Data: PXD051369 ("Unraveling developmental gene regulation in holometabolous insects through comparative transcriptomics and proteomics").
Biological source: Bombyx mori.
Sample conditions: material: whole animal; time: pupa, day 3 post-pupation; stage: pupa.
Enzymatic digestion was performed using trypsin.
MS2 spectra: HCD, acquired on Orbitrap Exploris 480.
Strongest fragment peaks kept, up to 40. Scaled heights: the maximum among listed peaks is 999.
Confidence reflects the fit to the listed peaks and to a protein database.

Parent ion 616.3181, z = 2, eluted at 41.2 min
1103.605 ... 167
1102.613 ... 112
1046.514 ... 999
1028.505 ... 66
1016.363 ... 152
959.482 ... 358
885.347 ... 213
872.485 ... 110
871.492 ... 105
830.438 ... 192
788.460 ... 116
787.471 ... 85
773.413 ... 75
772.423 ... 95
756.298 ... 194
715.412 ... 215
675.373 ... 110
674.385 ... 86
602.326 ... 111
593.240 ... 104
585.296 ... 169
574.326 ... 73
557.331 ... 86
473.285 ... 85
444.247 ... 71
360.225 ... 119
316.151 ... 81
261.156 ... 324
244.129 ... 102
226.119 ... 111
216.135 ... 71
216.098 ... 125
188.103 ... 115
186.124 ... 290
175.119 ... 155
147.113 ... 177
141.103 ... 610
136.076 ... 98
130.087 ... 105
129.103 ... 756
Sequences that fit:
#1 K(cam)SEDIENLAR: likely, 65%
#2 (cam)-KSEDIENLAR: unlikely, 20%
Measured neutral mass: 1230.622 Da
Fragment annotation (first sequence):
1103.605 ... 167 ?
1102.613 ... 112 ?
1046.514 ... 999 y9
1028.505 ... 66 y9-H2O
1016.363 ... 152 ?
959.482 ... 358 y8
885.347 ... 213 ?
872.485 ... 110 ?
871.492 ... 105 ?
830.438 ... 192 y7
788.460 ... 116 ?
787.471 ... 85 ?
773.413 ... 75 ?
772.423 ... 95 ?
756.298 ... 194 ?
715.412 ... 215 y6
675.373 ... 110 ?
674.385 ... 86 ?
602.326 ... 111 y5
593.240 ... 104 ?
585.296 ... 169 y5-NH3
574.326 ... 73 ?
557.331 ... 86 ?
473.285 ... 85 y4
444.247 ... 71 ?
360.225 ... 119 ?
316.151 ... 81 ?
261.156 ... 324 ?
244.129 ... 102 ?
226.119 ... 111 ?
216.135 ... 71 ?
216.098 ... 125 ?
188.103 ... 115 ?
186.124 ... 290 ?
175.119 ... 155 y1
147.113 ... 177 ?
141.103 ... 610 ?
136.076 ... 98 ?
130.087 ... 105 ?
129.103 ... 756 ?